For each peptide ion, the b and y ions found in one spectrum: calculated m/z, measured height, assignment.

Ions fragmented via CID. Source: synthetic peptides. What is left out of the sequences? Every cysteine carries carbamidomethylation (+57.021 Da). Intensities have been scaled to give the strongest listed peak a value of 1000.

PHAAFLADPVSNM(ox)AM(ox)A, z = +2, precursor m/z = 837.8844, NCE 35
306.156, 23 (b3)
308.127, 34 (y3)
377.193, 23 (b4)
455.163, 46 (y4)
524.262, 92 (b5)
569.206, 69 (y5)
610.807, 23 (b12 2+)
637.346, 138 (b6)
656.238, 218 (y6)
684.324, 92 (b13 2+)
708.383, 299 (b7)
719.843, 207 (b14 2+)
755.306, 46 (y7)
789.358, 149 (y15 2+)
793.361, 1000 (b15 2+)
823.410, 712 (b8)
852.359, 655 (y8)
920.462, 34 (b9)
967.386, 218 (y9)
1019.531, 333 (b10)
1038.423, 69 (y10)
1106.563, 69 (b11)
1151.507, 69 (y11)
1220.606, 46 (b12)
1298.576, 57 (y12)
1367.641, 46 (b13)
1369.613, 23 (y13)
1438.678, 46 (b14)
1440.650, 46 (y14)

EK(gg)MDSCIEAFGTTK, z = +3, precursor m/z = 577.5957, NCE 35
175.108, 10 (y3 2+)
248.160, 50 (y2)
277.153, 30 (y5 2+)
309.631, 10 (b4 2+)
312.671, 20 (y6 2+)
349.208, 90 (y3)
353.147, 40 (b5 2+)
372.188, 40 (b2)
377.193, 80 (y7 2+)
406.230, 330 (y4)
433.735, 260 (y8 2+)
489.705, 210 (b7 2+)
503.228, 50 (b3)
513.750, 100 (y9 2+)
553.298, 590 (y5)
554.226, 610 (b8 2+)
557.266, 90 (y10 2+)
589.744, 160 (b9 2+)
614.779, 40 (y11 2+)
618.255, 40 (b4)
624.335, 590 (y6)
663.279, 230 (b10 2+)
680.300, 70 (y12 2+)
691.789, 130 (b11 2+)
705.287, 40 (b5)
742.313, 80 (b12 2+)
753.378, 1000 (y7)
792.837, 40 (b13 2+)
801.369, 20 (y13 2+)
865.318, 220 (b6)
866.462, 230 (y8)
978.402, 80 (b7)

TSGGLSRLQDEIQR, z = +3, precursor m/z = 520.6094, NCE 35
189.087, 50 (b2)
416.214, 30 (b5)
450.749, 20 (b9 2+)
508.262, 30 (b10 2+)
529.291, 20 (y8 2+)
545.304, 20 (y4)
572.783, 190 (b11 2+)
629.325, 40 (b12 2+)
657.860, 90 (y11 2+)
659.347, 20 (b7)
660.331, 20 (y5)
686.371, 1000 (y12 2+)
729.887, 90 (y13 2+)

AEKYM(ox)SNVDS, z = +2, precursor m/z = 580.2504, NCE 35
201.087, 40 (b2)
221.077, 120 (y2)
320.145, 30 (y3)
329.182, 40 (b3)
420.681, 10 (b7 2+)
470.216, 80 (b8 2+)
480.211, 20 (y8 2+)
492.245, 40 (b4)
521.220, 110 (y5)
527.729, 1000 (b9 2+)
544.732, 20 (y9 2+)
639.281, 220 (b5)
668.256, 40 (y6)
726.313, 50 (b6)
831.319, 50 (y7)
840.356, 70 (b7)
939.424, 300 (b8)
959.414, 90 (y8)
1054.451, 30 (b9)

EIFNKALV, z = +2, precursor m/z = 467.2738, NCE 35
215.655, 54 (y4 2+)
231.170, 406 (y2)
243.134, 297 (b2)
302.207, 108 (y3)
346.211, 595 (y6 2+)
352.192, 54 (b6 2+)
390.202, 108 (b3)
402.753, 27 (y7 2+)
408.734, 514 (b7 2+)
430.302, 216 (y4)
544.345, 378 (y5)
632.340, 27 (b5)
691.414, 784 (y6)
703.377, 216 (b6)
816.461, 1000 (b7)